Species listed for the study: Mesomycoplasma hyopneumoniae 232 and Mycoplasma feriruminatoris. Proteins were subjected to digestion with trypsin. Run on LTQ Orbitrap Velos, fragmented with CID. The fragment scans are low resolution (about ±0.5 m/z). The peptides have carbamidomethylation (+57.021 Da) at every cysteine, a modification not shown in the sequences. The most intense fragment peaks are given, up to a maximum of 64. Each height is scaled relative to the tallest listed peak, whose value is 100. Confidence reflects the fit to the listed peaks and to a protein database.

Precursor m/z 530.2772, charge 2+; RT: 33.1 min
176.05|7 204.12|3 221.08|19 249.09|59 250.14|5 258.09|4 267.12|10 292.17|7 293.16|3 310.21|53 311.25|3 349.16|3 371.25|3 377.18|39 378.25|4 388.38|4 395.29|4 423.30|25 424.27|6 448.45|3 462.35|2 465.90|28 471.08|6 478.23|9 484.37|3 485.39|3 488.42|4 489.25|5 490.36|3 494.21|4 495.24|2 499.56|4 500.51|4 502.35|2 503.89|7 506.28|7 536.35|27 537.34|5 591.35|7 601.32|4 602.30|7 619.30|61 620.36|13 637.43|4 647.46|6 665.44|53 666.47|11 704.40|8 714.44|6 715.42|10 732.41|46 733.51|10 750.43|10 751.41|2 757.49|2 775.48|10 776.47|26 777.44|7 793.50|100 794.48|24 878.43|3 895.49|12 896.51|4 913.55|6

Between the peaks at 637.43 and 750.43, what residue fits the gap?
Difference 113.00, in line with leucine or isoleucine (L/I) (residue mass 113.08).

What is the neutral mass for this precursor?
The calculation (m/z − 1.00728) × 2 returns 1058.540 Da.

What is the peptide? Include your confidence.
EHQELIYK
Confidence: 0.99

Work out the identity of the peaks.
310.21 [y(2)], 423.30 [y(3)], 536.35 [y(4)], 665.44 [y(5)], 793.50 [y(6)], 465.90 [y(7)^2], 267.12 [b(2)], 395.29 [b(3)], 637.43 [b(5)], 750.43 [b(6)], 292.17 [y(2)-H2O], 647.46 [y(5)-H2O], 775.48 [y(6)-H2O], 776.47 [y(6)-NH3], 249.09 [b(2)-H2O], 377.18 [b(3)-H2O], 506.28 [b(4)-H2O], 619.30 [b(5)-H2O], 732.41 [b(6)-H2O], 895.49 [b(7)-H2O], 424.27 [y(3) iso1], 537.34 [y(4) iso1], 620.36 [b(5)-H2O iso1], 666.47 [y(5) iso1], 733.51 [b(6)-H2O iso1], 751.41 [b(6) iso1], 777.44 [y(6)-NH3 iso1], 794.48 [y(6) iso1]

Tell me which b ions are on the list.
b2, b3, b5 and b6.

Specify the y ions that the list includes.
y2, y3, y4, y5, y6 and y7.

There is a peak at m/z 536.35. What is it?
Peak at m/z 536.35, assigned y(4): the last 4 residues (LIYK), charge 1+.

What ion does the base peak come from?
m/z 793.50 is identified as y(6), representing the last 6 residues (QELIYK), charge 1+.